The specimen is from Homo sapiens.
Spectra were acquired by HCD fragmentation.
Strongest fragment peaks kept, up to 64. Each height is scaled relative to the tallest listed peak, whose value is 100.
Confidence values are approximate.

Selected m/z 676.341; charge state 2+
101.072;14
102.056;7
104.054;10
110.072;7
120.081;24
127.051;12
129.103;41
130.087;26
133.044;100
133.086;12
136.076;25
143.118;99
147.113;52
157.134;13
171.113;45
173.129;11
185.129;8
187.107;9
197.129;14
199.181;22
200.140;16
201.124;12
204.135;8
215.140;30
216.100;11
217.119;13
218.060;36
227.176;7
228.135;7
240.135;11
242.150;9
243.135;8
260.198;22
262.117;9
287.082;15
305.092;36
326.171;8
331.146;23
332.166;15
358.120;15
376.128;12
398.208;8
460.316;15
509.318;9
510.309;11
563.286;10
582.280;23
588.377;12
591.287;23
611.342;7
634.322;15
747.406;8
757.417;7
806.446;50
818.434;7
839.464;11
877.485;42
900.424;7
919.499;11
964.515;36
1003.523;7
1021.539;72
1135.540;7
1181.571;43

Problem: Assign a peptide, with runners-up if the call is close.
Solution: AVC[Carbamidomethyl]GSAMSQSLLK, 99%

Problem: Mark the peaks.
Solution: imm(Q) at 101.07; imm(M) at 104.05; y1-18 at 129.10; y1-17 at 130.09; imm(C(cam)) at 133.04; a2 at 143.12; y1 at 147.11; b2 at 171.11; SL-28 internal at 173.13; LL-28 internal at 199.18; SL internal at 201.12; SQ internal at 216.10; C[Carbamidomethyl]G internal at 218.06; LL internal at 227.18; y2 at 260.20; C[Carbamidomethyl]GS-18 internal at 287.08; C[Carbamidomethyl]GS internal at 305.09; b3 at 331.15; C[Carbamidomethyl]GSA internal at 376.13; y4 at 460.32; y11-18^2 at 582.28; y5 at 588.38; y11^2 at 591.29; y7 at 806.45; y8 at 877.49; y9 at 964.52; y10-18 at 1003.52; y10 at 1021.54; y11 at 1181.57

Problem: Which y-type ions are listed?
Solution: y1, y2, y4, y5, y7, y8, y9, y10 and y11.

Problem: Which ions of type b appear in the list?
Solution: b2 and b3.

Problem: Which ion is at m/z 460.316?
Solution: The peak at m/z 460.316 comes from y4, that is, the last 4 residues (SLLK), charge 1+.

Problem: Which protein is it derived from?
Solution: Amyloid-beta precursor protein (APP, P05067), residues 339 to 351.